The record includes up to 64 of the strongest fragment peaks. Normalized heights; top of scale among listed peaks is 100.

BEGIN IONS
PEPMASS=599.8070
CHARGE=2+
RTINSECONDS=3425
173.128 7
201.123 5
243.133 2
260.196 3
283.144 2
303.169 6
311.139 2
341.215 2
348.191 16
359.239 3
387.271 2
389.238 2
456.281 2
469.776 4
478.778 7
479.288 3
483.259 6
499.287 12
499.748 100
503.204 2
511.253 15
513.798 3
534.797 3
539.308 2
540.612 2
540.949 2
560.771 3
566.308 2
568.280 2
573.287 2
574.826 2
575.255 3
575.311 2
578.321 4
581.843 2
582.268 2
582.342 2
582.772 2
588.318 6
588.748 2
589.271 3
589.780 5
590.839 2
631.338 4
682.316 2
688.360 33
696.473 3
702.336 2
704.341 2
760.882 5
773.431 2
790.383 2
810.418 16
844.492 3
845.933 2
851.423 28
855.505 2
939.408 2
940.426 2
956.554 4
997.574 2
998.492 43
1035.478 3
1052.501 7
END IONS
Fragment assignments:
- 260.196: y2 +LK
- 389.238: y3 +E
- 631.338: y5 +NQ
- 688.360: y6 +G
- 851.423: y7 +Y
- 998.492: y8 +F
- 499.748: y8^2
- 201.123: b2 +SI
- 348.191: b3 +F
- 511.253: b4 +Y
- 568.280: b5 +G
- 682.316: b6 +N
- 1052.501: b9 +QEL
- 499.287: y4-H2O
- 1035.478: b9-NH3
- 173.128: a2
- 483.259: a4
- 243.133: int(EL)
- 283.144: int(FY-CO)
- 311.139: int(FY)
Top candidate: SIFYGNQELK
Certainty: secure
Formula: C55H83N13O17
Bonds covered: 8 of 9
Measured neutral mass: 1197.599 Da
Order not shown by the fragments: S1-I2

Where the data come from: Digestion: trypsin. The fragmentation method was CID, and the measurements were made on LTQ Orbitrap Velos.